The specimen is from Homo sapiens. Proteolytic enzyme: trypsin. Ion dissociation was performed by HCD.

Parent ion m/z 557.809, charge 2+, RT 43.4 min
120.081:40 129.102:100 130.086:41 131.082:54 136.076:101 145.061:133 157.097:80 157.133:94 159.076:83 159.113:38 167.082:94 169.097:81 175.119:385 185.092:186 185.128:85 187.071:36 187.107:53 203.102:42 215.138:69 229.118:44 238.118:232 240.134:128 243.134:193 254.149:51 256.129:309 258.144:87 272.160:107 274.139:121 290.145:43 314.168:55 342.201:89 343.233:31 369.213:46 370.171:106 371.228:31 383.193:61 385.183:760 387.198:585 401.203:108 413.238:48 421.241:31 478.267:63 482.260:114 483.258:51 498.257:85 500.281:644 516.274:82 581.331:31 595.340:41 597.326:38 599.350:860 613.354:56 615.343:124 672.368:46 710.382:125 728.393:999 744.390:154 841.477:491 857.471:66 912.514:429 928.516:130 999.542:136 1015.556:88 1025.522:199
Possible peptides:
#1 VSSLEVLPN[Deamidated]R, 0.99
Modifications: deamidation on N9
Matched intensity: 56%
Bond coverage: 8 of 9
Organism: Homo sapiens
Identified fragments:
120.081 40 none
129.102 100 none
130.086 41 none
131.082 54 none
136.076 101 none
145.061 133 none
157.097 80 none
157.133 94 none
159.076 83 none
159.113 38 a2
167.082 94 none
169.097 81 b2-H2O
175.119 385 y1
185.092 186 none
185.128 85 none
187.071 36 none
187.107 53 b2
203.102 42 none
215.138 69 int(LE-CO)
229.118 44 int(EV)
238.118 232 none
240.134 128 none
243.134 193 int(LE)
254.149 51 none
256.129 309 b3-H2O
258.144 87 none
272.160 107 none
274.139 121 b3
290.145 43 y2
314.168 55 none
342.201 89 int(LEV)
343.233 31 none
369.213 46 b4-H2O
370.171 106 y3-NH3
371.228 31 none
383.193 61 none
385.183 760 none
387.198 585 y3
401.203 108 none
413.238 48 none
421.241 31 y7^2
478.267 63 none
482.260 114 none
483.258 51 y4-NH3
498.257 85 b5-H2O
500.281 644 y4
516.274 82 none
581.331 31 none
595.340 41 none
597.326 38 b6-H2O
599.350 860 y5
613.354 56 none
615.343 124 none
672.368 46 none
710.382 125 y6-H2O
728.393 999 y6
744.390 154 none
841.477 491 y7
857.471 66 none
912.514 429 none
928.516 130 y8
999.542 136 none
1015.556 88 none
1025.522 199 none